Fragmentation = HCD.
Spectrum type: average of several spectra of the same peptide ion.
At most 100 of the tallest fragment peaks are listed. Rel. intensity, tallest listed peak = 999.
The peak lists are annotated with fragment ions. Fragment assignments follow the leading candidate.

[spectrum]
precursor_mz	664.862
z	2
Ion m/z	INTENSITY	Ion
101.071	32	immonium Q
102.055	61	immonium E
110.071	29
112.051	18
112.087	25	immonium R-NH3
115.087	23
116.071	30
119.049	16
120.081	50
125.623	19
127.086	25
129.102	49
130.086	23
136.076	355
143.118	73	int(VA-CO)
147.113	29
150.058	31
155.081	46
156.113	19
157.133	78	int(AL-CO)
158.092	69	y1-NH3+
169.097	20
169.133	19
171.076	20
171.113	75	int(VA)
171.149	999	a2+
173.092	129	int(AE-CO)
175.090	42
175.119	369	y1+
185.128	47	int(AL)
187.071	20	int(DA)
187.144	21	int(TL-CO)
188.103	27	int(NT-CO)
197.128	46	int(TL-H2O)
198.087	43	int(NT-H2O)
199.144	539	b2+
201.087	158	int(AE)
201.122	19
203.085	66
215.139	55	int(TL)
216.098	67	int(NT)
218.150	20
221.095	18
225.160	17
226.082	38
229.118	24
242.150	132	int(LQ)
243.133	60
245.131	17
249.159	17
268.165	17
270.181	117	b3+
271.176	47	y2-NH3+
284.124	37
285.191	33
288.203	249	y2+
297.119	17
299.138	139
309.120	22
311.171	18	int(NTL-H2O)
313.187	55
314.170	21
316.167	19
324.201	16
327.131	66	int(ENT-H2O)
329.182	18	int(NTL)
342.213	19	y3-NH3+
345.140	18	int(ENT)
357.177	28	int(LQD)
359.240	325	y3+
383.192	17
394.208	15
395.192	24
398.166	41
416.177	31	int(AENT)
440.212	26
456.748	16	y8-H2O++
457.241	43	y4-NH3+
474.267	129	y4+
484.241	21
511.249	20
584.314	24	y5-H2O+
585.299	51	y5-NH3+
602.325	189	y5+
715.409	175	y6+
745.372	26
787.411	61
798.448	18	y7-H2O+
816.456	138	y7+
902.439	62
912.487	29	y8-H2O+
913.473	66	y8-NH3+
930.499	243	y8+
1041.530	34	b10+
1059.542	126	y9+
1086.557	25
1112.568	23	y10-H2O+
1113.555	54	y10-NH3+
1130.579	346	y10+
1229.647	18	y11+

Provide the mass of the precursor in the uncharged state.
Neutral mass = 2 × (m/z − 1.00728) = 1327.709 Da.

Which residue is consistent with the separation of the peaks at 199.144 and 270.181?
They sit 71.037 apart, and that matches alanine (A) (residue mass 71.037).

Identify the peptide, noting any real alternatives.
{"VVAENTLQDALR": "near certain, 99%"}

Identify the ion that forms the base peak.
The ion a2+ accounts for m/z 171.149: the first 2 residues (VV), charge 1+, minus CO.

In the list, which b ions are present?
b2, b3 and b10.

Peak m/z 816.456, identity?
The peak at m/z 816.456 comes from y7+, that is, the last 7 residues (TLQDALR), charge 1+.